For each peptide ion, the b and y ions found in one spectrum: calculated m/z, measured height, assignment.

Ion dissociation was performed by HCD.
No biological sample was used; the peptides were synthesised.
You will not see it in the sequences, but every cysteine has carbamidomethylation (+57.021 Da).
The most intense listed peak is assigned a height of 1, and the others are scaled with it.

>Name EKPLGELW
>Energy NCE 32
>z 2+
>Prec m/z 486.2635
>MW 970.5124
M/Z,Relative,annotation
842.477,0.02,y7
767.430,0.15,b7
714.382,0.11,y6
654.346,0.17,b6
525.303,0.06,b5
504.245,0.02,y4
468.282,0.04,b4
318.181,0.27,y2
258.145,0.15,b2
205.097,1.00,y1

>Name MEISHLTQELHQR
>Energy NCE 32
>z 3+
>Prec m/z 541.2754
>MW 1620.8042
M/Z,Relative,annotation
1182.582,0.02,b10
1161.612,0.02,y9
1069.498,0.12,b9
1024.553,0.40,y8
911.469,0.81,y7
812.397,0.06,b7
810.422,0.33,y6
745.889,0.60,y12^2+
711.349,0.11,b6
682.363,0.48,y5
681.368,0.78,y11^2+
624.826,0.88,y10^2+
581.310,0.64,y9^2+
553.320,0.40,y4
535.253,0.07,b9^2+
512.780,0.17,y8^2+
461.206,0.04,b4
456.238,0.17,y7^2+
440.236,0.71,y3
405.714,0.02,y6^2+
374.174,0.07,b3
356.178,0.05,b6^2+
341.685,0.03,y5^2+
303.178,0.31,y2
277.164,0.21,y4^2+
261.090,1.00,b2
220.622,0.20,y3^2+
175.119,0.25,y1

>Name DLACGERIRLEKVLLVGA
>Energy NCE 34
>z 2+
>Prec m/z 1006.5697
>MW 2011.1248
M/Z,Relative,annotation
1313.663,0.09,b11
1210.788,0.04,y11
962.046,0.23,b17^2+
949.056,1.00,y17^2+
933.535,0.41,b16^2+
892.514,0.07,y16^2+
884.001,0.42,b15^2+
827.459,0.24,b14^2+
770.917,0.13,b13^2+
721.383,0.22,b12^2+
699.476,0.04,y7
683.948,0.18,y12^2+
657.335,0.15,b11^2+
517.208,0.04,b5
300.155,0.07,b3
229.118,0.15,b2